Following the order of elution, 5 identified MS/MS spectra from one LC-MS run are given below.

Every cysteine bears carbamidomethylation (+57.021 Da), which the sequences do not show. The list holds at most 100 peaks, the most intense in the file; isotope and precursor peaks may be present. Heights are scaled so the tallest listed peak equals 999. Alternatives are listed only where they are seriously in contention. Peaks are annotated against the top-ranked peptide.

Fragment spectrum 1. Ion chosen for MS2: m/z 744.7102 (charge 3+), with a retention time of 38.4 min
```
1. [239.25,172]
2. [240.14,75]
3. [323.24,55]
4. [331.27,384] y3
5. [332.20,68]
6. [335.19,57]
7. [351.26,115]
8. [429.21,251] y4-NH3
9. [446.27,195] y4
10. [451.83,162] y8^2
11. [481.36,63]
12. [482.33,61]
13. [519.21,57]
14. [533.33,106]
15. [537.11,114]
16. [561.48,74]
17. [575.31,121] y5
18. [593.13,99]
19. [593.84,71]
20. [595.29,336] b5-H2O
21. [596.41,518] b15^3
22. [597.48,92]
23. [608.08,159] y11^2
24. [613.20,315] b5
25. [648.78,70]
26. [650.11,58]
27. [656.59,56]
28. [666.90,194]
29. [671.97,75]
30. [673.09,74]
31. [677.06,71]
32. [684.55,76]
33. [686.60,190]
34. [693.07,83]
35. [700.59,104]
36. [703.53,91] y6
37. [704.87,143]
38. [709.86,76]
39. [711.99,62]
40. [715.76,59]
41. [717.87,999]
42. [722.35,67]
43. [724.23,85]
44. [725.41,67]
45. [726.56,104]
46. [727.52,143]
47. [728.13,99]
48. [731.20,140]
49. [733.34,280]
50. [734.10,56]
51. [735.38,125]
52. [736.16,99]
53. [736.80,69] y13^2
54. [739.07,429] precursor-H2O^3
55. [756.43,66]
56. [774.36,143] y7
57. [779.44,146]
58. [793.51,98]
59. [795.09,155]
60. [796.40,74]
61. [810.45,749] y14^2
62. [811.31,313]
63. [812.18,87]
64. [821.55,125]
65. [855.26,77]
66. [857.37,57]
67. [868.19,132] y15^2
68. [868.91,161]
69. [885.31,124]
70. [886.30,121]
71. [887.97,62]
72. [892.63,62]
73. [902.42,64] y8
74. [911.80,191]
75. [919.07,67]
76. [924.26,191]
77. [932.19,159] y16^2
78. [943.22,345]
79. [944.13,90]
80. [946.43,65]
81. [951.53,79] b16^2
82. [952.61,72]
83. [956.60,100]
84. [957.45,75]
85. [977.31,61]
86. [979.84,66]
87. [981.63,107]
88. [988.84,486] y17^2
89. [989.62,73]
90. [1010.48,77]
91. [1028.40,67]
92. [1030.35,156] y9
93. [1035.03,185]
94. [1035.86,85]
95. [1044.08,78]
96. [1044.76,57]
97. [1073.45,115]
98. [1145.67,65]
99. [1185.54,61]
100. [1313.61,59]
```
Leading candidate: QKLQDM(ox)EEALQQAKEDLAK
Confidence in the match: secure, 99%
Molecular formula: C93H158N26O35S; Calculated monoisotopic mass: 2231.1104 Da; Protein match: Keratin, type II cytoskeletal 1b (Krt77, Q6IFZ6)

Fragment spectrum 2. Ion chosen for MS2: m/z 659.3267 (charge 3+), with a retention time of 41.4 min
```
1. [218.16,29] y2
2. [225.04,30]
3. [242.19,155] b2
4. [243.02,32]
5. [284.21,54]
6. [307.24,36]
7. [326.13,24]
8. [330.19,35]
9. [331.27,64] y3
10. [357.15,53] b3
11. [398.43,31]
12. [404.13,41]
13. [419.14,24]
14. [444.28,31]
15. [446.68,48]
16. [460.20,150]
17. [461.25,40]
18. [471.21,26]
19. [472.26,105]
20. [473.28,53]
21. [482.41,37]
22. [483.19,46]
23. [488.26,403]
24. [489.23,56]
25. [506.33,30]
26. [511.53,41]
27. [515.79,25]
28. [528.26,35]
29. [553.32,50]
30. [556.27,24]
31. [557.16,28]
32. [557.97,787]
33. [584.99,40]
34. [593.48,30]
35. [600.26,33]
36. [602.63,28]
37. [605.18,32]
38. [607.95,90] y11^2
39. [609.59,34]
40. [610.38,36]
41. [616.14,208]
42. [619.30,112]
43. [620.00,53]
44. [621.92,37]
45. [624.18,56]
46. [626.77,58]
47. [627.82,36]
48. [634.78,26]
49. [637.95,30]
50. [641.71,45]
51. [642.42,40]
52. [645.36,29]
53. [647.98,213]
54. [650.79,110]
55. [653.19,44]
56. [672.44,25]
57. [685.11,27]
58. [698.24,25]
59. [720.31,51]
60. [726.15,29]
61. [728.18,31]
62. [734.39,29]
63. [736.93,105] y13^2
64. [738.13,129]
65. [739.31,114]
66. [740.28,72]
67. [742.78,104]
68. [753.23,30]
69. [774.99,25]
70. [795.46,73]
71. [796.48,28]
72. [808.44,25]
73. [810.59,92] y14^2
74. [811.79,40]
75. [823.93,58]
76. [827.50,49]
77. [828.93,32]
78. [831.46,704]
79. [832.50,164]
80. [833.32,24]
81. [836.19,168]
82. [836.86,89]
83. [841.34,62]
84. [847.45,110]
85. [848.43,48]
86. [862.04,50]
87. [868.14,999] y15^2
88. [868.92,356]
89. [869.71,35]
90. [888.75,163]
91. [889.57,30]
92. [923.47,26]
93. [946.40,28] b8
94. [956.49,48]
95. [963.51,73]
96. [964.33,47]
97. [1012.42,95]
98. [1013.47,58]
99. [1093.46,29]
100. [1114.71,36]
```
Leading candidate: LQDM(ox)EEALQQAKEDLAK
Confidence in the match: secure, 99%
Molecular formula: C82H138N22O32S; Calculated monoisotopic mass: 1974.9568 Da; Protein match: Keratin, type II cytoskeletal 1b (Krt77, Q6IFZ6)

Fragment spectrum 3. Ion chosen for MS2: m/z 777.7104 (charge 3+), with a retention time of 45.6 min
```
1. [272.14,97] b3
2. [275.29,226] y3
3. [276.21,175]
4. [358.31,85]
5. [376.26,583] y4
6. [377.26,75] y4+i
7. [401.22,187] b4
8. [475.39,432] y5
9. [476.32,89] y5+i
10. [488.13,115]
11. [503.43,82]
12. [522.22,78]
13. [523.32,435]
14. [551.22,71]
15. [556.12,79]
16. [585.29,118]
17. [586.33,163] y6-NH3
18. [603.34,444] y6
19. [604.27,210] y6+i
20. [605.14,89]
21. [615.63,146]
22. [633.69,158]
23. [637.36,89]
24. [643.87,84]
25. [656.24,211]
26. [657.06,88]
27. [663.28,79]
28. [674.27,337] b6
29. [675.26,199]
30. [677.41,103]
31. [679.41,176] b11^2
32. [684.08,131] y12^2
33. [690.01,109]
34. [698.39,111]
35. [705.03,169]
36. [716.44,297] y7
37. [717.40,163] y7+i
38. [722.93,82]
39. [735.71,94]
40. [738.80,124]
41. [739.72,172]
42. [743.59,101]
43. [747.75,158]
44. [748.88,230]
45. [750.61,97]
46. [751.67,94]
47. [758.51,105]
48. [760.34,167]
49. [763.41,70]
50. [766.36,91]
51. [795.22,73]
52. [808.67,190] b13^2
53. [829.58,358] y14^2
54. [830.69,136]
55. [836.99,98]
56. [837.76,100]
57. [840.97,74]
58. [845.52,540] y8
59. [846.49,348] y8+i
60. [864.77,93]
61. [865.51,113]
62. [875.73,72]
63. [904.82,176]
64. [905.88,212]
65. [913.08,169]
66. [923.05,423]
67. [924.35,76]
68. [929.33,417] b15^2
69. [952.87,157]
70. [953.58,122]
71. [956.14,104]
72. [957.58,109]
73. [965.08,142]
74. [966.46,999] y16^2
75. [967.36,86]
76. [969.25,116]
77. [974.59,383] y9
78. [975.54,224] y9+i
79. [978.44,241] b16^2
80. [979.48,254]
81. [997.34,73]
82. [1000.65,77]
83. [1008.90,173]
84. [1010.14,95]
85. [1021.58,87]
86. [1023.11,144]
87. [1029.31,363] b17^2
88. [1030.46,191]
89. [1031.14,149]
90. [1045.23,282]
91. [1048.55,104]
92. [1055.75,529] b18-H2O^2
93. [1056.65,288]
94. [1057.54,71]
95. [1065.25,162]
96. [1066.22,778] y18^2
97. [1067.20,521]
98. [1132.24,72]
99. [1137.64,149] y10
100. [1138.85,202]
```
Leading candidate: AEAESWYQTKYEELQVTAGK
Confidence in the match: secure, 99%
Molecular formula: C104H155N25O36; Calculated monoisotopic mass: 2330.1067 Da; Protein match: Keratin, type II cytoskeletal 79 (Krt79, Q8VED5)

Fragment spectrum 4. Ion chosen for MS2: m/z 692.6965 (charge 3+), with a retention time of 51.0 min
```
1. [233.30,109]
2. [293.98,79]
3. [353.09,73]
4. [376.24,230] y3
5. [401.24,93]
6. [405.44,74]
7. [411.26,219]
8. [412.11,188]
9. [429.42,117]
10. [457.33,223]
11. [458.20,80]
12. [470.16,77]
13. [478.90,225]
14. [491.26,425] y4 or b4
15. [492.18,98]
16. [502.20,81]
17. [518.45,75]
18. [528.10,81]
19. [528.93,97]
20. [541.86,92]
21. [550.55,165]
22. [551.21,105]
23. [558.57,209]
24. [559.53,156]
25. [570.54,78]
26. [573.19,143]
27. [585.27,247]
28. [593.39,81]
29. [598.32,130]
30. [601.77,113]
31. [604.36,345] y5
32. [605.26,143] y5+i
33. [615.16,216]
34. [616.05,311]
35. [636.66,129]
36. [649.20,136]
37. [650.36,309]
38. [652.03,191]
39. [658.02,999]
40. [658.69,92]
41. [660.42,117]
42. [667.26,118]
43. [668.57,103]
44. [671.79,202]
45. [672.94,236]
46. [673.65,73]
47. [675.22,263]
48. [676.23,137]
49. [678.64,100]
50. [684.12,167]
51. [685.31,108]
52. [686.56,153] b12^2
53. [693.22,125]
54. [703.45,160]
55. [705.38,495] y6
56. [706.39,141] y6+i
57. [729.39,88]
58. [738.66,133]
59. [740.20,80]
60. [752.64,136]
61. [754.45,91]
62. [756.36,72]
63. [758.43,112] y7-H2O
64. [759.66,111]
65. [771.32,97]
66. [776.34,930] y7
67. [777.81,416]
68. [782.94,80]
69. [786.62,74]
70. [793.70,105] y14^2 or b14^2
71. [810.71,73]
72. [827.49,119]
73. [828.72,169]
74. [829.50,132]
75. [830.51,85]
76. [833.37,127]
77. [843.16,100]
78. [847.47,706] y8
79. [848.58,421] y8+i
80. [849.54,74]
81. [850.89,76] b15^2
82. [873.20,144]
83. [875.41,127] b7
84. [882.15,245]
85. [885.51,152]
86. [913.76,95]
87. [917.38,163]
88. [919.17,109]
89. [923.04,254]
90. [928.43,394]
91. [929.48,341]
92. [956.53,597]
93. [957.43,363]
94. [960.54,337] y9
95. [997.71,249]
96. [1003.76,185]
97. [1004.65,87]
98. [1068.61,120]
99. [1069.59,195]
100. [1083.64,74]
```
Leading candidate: TMEEIRDKILAATIDNSR
Confidence in the match: secure, 99%
Molecular formula: C86H150N26O31S; Calculated monoisotopic mass: 2075.0681 Da; Protein match: Keratin, type I cytoskeletal 15 (Krt15, Q61414)

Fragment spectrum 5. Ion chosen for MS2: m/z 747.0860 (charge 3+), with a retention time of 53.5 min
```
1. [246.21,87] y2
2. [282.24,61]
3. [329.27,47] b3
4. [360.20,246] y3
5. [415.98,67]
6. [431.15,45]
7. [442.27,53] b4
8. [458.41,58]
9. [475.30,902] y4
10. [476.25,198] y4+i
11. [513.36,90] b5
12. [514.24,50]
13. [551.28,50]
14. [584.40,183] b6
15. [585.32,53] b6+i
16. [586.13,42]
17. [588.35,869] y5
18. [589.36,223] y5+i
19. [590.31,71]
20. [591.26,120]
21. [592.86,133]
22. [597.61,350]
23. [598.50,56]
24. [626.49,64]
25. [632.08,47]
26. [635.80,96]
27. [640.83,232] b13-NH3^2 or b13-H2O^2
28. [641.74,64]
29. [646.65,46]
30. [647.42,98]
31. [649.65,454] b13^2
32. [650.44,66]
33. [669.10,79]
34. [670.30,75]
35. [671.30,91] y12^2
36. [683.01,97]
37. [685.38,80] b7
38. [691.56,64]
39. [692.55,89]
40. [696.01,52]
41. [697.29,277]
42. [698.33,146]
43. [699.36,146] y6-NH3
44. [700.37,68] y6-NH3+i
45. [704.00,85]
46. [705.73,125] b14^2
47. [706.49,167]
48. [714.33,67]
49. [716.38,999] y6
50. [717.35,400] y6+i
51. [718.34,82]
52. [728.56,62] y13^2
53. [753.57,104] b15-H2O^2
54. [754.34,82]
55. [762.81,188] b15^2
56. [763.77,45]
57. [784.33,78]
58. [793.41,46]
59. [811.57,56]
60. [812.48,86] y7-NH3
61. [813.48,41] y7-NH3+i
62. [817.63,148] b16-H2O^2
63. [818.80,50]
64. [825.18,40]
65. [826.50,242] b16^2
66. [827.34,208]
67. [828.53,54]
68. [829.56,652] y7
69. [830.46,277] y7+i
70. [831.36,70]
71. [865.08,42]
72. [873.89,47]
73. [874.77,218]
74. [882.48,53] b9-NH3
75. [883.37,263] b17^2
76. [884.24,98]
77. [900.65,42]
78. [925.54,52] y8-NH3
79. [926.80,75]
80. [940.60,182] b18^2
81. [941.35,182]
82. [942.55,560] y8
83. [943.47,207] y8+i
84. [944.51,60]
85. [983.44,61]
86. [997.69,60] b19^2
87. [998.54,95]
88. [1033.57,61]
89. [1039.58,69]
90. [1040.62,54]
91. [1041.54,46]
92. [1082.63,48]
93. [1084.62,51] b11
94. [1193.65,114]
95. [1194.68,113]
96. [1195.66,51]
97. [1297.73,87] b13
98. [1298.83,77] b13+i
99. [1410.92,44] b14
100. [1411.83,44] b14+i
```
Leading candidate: SKILAATVDNANVLLQIDNAR
Confidence in the match: secure, 99%
Molecular formula: C96H167N29O32; Calculated monoisotopic mass: 2238.2332 Da; Protein match: Keratin, type I cytoskeletal 14 (Krt14, Q61781)

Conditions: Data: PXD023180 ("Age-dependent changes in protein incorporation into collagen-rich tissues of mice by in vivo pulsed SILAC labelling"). Biological source: Mus musculus. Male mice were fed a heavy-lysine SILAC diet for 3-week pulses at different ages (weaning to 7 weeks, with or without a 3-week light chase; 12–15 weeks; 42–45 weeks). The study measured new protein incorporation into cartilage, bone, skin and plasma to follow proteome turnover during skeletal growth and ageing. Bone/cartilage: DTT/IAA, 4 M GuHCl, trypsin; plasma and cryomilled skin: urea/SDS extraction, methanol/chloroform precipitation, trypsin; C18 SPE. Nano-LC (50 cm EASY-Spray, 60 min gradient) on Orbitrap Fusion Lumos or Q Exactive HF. Experimental condition: treatment: pulsed SILAC heavy lysine diet. Protein cleavage by trypsin. Spectra were acquired by CID fragmentation. Fragments were measured at unit resolution, so match them within 0.5 m/z.